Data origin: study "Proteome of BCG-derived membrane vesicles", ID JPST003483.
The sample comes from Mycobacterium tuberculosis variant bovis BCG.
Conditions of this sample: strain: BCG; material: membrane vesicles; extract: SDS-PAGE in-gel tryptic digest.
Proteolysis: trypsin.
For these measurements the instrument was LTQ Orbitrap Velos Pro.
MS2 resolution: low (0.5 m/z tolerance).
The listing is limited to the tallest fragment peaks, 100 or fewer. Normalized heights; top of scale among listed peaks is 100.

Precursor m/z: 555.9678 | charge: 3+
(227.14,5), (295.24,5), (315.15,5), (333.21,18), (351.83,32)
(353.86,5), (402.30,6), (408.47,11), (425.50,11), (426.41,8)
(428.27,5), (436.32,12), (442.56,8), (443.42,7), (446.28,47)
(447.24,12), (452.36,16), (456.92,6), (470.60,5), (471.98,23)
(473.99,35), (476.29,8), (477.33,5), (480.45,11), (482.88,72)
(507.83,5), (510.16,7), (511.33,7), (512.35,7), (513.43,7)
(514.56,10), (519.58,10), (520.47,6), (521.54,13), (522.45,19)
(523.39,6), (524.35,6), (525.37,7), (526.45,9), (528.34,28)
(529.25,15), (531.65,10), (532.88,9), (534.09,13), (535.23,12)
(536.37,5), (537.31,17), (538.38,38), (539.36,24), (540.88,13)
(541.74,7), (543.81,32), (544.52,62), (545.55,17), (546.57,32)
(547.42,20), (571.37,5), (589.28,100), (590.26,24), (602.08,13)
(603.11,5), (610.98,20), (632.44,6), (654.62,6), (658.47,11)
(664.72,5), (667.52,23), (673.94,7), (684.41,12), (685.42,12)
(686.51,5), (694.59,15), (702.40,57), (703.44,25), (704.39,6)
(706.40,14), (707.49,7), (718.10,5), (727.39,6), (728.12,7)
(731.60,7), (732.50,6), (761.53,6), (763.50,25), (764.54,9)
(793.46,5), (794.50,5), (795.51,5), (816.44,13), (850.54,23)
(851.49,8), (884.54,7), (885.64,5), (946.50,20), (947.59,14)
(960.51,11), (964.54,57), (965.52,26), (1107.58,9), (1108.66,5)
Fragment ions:
| m/z | ion |
|---|---|
| 333.21 | y2 +E(+57.02)K |
| 446.28 | y3 +L |
| 706.40 | y5 +FI |
| 763.50 | y6 +G |
| 850.54 | y7 +S |
| 964.54 | y8 +N |
| 482.88 | y8^2+ |
| 476.29 | b4 |
| 589.28 | b5 +L |
| 702.40 | b6 +I |
| 351.83 | b6^2+ |
| 816.44 | b7 +N |
| 452.36 | b8^2+ +S |
| 960.51 | b9 +G |
| 1107.58 | b10 +F |
| 610.98 | b11^2+ +I |
| 667.52 | b12^2+ +L |
| 315.15 | y2-H2O |
| 428.27 | y3-H2O |
| 946.50 | y8-H2O |
| 694.59 | y12-H2O^2+ |
| 571.37 | b5-H2O |
| 684.41 | b6-H2O |
| 471.98 | b9-H2O^2+ |
| 602.08 | b11-H2O^2+ |
| 658.47 | b12-H2O^2+ |
| 447.24 | y3 iso1 |
| 590.26 | b5 iso1 |
| 707.49 | y5 iso1 |
| 764.54 | y6 iso1 |
| 851.49 | y7 iso1 |
| 947.59 | y8-H2O iso1 |
| 965.52 | y8 iso1 |
| 1108.66 | b10 iso1 |
First choice: M(+15.99)LTNLINSGFILE(+57.02)K
Reliability: toss-up
Next best: M(+15.99)LTNLINSGFILEK(+57.02) - long shot
Positional isomers that this scan does not fully resolve.
Measured neutral mass: 1664.882 Da